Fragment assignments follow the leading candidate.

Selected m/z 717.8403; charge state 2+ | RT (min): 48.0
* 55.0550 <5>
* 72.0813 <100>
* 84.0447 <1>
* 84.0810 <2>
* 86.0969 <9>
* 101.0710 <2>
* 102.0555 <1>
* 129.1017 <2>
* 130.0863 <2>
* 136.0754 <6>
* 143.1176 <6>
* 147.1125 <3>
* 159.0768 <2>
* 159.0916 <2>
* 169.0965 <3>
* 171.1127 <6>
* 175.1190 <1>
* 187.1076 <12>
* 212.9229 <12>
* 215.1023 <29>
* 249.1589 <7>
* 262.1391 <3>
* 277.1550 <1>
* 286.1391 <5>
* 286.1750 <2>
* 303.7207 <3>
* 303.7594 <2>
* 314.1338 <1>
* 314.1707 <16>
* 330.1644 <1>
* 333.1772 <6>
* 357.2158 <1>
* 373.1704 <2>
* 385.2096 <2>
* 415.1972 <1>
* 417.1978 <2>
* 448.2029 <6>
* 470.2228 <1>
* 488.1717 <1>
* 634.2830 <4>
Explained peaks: {"y(1) +K": 147.11, "y(2) +D": 262.14, "y(3) +A": 333.18, "y(4) +D": 448.20, "y(5) +W": 634.28, "b(2) +VD": 215.10, "b(3) +V": 314.17, "b(4) +A": 385.21, "y(1)-18": 129.10, "y(1)-17": 130.09, "a(2)": 187.11, "a(3)": 286.18, "a(4)": 357.22, "int VA-28": 143.12, "int AS": 159.08, "int VA": 171.11, "int DVA": 286.14, "int SEL": 330.16, "int DVAS": 373.17, "int LWD": 415.20, "int SSEL": 417.20, "imm. V": 72.08, "imm. E-18": 84.04, "imm. K-17": 84.08, "imm. L/I": 86.10, "imm. E": 102.06, "imm. W": 159.09}
Best match: VDVASSELWDADK
Reliability: almost certain, 99%
Mods: none
Molecular formula: C62H95N15O24
Calculated mass: 1433.6674 Da
Precursor error: -1.0 ppm
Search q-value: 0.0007
Source protein: Enolase (eno, A0A3F3HFR4)
Protein's organism: Fructobacillus tropaeoli
Order not shown by the fragments: V1-D2, S5-L8

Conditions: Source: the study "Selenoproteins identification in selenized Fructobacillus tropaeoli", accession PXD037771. Organism of origin: Fructobacillus tropaeoli. The sample: strain: CRL 2034; material: cell-free extract; medium: MRSf; time: 24 h growth; extract: size-exclusion chromatography selenium peak fraction, trypsin digest. Proteins were subjected to digestion with trypsin. Setup: Q Exactive HF, HCD.